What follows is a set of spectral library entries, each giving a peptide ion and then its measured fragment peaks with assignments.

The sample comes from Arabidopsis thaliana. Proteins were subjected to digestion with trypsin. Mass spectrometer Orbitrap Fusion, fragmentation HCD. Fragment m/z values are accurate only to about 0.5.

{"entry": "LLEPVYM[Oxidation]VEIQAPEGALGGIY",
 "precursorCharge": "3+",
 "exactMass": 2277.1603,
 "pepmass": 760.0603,
 "masses": [227.2, 228.1, 229.1, 243.1, 284.2, 285.1, 295.2, 327.2, 355.3, 356.2, 426.2, 432.2, 440.3, 468.3, 489.2, 507.2, 508.4, 524.4, 525.4, 537.3, 539.2, 540.1, 552.3, 554.5, 564.3, 582.4, 602.4, 606.5, 653.5, 667.5, 668.4, 695.4, 696.4, 702.0, 715.5, 735.5, 736.5, 739.6, 766.6, 781.6, 820.6, 848.5, 849.7, 851.6, 862.5, 863.6, 876.6, 877.6, 878.7, 961.7, 962.5, 963.6, 976.5, 977.5, 1047.7, 1048.8, 1049.7, 1090.7, 1091.7, 1092.9, 1203.8, 1204.8, 1205.6, 1331.8],
 "heights": [76, 18, 17, 17, 100, 26, 17, 13, 64, 37, 13, 26, 12, 43, 14, 19, 17, 14, 28, 15, 18, 19, 13, 19, 15, 30, 18, 25, 15, 38, 17, 22, 19, 16, 26, 48, 26, 12, 13, 21, 13, 37, 20, 12, 30, 31, 35, 22, 12, 44, 26, 13, 12, 28, 32, 41, 12, 60, 32, 15, 28, 12, 12, 22],
 "ion": ["b_2", "", "", "", "", "", "y_2", "", "", "", "", "", "", "", "", "", "", "", "", "", "", "", "b_5", "", "", "", "b_10(2+)", "", "", "", "", "", "", "b_12(2+)", "b_6", "", "", "", "", "", "", "", "", "", "b_7", "", "y_9", "y_9 iso1", "", "b_8", "b_8 iso1", "", "", "", "", "", "", "b_9", "b_9 iso1", "", "b_10", "b_10 iso1", "", "b_11"]}
How sure: very high

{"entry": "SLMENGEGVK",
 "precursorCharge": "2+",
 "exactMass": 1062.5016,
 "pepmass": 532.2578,
 "masses": [201.1, 202.0, 217.2, 233.1, 234.1, 244.1, 245.2, 246.1, 247.1, 261.1, 262.1, 285.3, 287.2, 301.2, 303.3, 304.2, 332.2, 358.2, 408.5, 412.2, 413.3, 414.4, 423.3, 429.3, 430.3, 431.2, 432.4, 440.2, 452.2, 453.2, 457.2, 469.2, 470.2, 488.4, 489.5, 523.3, 540.4, 557.4, 558.4, 568.4, 585.4, 586.4, 587.3, 603.5, 604.5, 606.1, 689.5, 690.5, 714.5, 715.4, 717.5, 718.4, 732.6, 733.5, 734.5, 816.6, 817.6, 827.7, 828.6, 845.6, 846.6, 863.6, 864.7, 866.6],
 "heights": [43, 4, 6, 12, 2, 2, 2, 2, 2, 11, 2, 2, 5, 4, 11, 2, 3, 2, 3, 5, 2, 4, 3, 3, 2, 2, 13, 2, 3, 2, 4, 4, 2, 24, 7, 5, 3, 3, 4, 2, 3, 7, 2, 74, 24, 2, 4, 2, 22, 10, 4, 2, 71, 27, 9, 4, 2, 2, 3, 6, 6, 100, 55, 2],
 "ion": ["b_2", "", "", "", "", "", "", "", "", "", "", "", "", "", "y_3", "", "", "", "", "", "", "y_4-H2O", "", "", "", "", "y_4", "", "", "", "", "", "", "", "", "", "", "b_5-H2O", "b_5-NH3", "", "y_6-H2O", "y_6-NH3", "y_6-NH3 iso1", "y_6", "y_6 iso1", "", "", "", "y_7-H2O", "y_7-H2O iso1", "", "", "y_7", "y_7 iso1", "", "", "", "", "", "y_8-H2O", "", "y_8", "y_8 iso1", ""]}
How sure: very high

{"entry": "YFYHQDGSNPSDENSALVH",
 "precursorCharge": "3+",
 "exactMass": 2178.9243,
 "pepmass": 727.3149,
 "masses": [255.1, 266.1, 273.1, 283.2, 300.3, 311.1, 368.4, 429.3, 439.4, 497.3, 525.7, 526.4, 527.7, 535.0, 535.9, 557.3, 582.9, 583.3, 586.4, 596.6, 611.5, 612.4, 622.3, 631.6, 639.4, 640.5, 641.3, 642.3, 701.3, 711.5, 729.7, 730.4, 739.4, 769.5, 785.6, 797.4, 803.3, 814.5, 854.5, 855.5, 884.5, 885.5, 911.4, 913.5, 914.6, 954.6, 970.6, 971.6, 972.6, 980.7, 981.6, 982.5, 998.6, 999.5, 1000.2, 1035.0, 1068.8, 1069.7, 1094.7, 1095.7, 1096.6, 1112.8, 1113.7, 1114.7],
 "heights": [32, 8, 9, 12, 18, 8, 10, 10, 12, 9, 9, 100, 15, 61, 12, 20, 10, 8, 10, 9, 22, 11, 8, 9, 8, 24, 10, 9, 12, 17, 24, 9, 12, 11, 9, 8, 10, 9, 16, 8, 30, 13, 12, 9, 8, 12, 9, 29, 11, 14, 19, 8, 12, 13, 9, 9, 33, 14, 15, 11, 10, 36, 49, 11],
 "ion": ["", "", "", "a_2", "", "", "y_3", "", "y_4", "", "", "y_5", "", "y_10(2+)", "", "", "", "", "", "", "b_4", "b_4 iso1", "", "", "", "y_6", "y_6 iso1", "", "", "a_5", "", "", "b_5", "y_7", "y_15(2+)", "", "", "", "b_6", "b_6 iso1", "y_8", "y_8 iso1", "b_7", "", "", "", "", "y_9", "y_9 iso1", "", "", "", "b_8", "", "", "", "y_10", "y_10 iso1", "", "", "", "", "", ""]}
How sure: very high

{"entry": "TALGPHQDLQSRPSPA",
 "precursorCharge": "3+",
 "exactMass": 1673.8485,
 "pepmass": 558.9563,
 "masses": [235.1, 274.2, 292.1, 371.3, 377.4, 381.3, 405.4, 510.3, 527.3, 533.4, 601.2, 602.4, 602.9, 610.1, 614.5, 615.5, 618.5, 619.2, 620.4, 644.9, 648.4, 649.5, 650.3, 653.3, 658.0, 659.1, 667.0, 667.6, 678.4, 686.7, 687.6, 695.5, 696.1, 696.6, 697.3, 717.0, 725.6, 736.0, 737.0, 742.6, 743.5, 744.1, 744.5, 745.0, 745.5, 746.2, 751.9, 752.5, 753.3, 754.2, 761.5, 787.5, 788.0, 820.6, 821.5, 855.6, 856.6, 970.6, 971.1, 971.7, 1080.8, 1098.8, 1099.7, 1235.8],
 "heights": [8, 5, 5, 5, 4, 4, 4, 5, 5, 6, 4, 7, 6, 5, 30, 13, 36, 24, 5, 6, 9, 6, 9, 7, 8, 22, 22, 20, 8, 12, 4, 54, 33, 5, 6, 6, 5, 6, 6, 33, 30, 6, 5, 15, 11, 5, 60, 100, 30, 7, 5, 14, 26, 14, 7, 13, 8, 22, 5, 14, 4, 27, 21, 7],
 "ion": ["", "y_3", "", "y_4", "", "", "", "", "y_5", "", "", "", "", "", "y_6", "y_6 iso1", "y_11(2+)", "", "", "", "", "", "", "", "y_12-H2O(2+)", "", "y_12(2+)", "", "", "y_13-H2O(2+)", "", "y_13(2+)", "", "", "", "", "y_7-NH3", "b_14-H2O(2+)", "", "y_7", "", "", "", "b_14(2+)", "", "", "y_14(2+)", "", "", "", "", "y_15(2+)", "", "b_8", "b_8 iso1", "y_8", "y_8 iso1", "y_9", "", "", "", "y_10", "y_10 iso1", "y_11"]}
How sure: very high